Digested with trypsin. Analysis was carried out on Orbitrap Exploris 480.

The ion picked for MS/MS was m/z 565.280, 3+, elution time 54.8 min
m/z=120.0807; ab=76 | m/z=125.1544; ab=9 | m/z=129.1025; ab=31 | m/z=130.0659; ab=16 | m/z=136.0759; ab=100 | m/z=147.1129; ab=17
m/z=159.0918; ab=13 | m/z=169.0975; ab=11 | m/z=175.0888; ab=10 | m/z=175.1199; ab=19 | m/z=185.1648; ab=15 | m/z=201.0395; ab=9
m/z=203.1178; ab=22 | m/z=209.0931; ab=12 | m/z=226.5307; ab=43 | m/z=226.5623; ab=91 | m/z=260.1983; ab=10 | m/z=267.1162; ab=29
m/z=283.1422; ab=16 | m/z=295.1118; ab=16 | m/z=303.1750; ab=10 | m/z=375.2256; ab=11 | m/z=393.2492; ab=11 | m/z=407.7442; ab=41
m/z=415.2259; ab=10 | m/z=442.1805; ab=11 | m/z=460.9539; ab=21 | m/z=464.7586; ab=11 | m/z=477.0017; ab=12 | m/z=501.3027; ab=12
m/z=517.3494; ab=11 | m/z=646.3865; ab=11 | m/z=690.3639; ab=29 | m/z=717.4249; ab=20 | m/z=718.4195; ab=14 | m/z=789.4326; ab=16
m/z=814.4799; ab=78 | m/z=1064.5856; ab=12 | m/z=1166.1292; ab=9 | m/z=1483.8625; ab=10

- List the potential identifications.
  {"M[Oxidation]FFSTSYPAELTKR": "99%"}

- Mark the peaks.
  175.1199: y1 +R
517.3494: y4 +LTK
646.3865: y5 +E
717.4249: y6 +A
814.4799: y7 +P
407.7442: y7^2
1064.5856: y9 +SY
295.1118: b2 +M[Oxidation]F
442.1805: b3 +F
267.1162: a2
169.0975: internal-PA
120.0807: immonium F
136.0759: immonium Y

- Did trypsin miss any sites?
  It contains 1, located after K13.

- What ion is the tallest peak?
  m/z 136.0759, ion immonium Y, the immonium ion of tyrosine.

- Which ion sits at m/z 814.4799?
  m/z 814.4799 is labelled y7, which refers to the last 7 residues (PAELTKR), charge 1+.

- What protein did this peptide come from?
  beta-glucosidase (DAEQUDRAFT_752019, A0A165N9C9, Daedalea quercina), residues 449 to 462 (not unique: other genes encoding it, 1).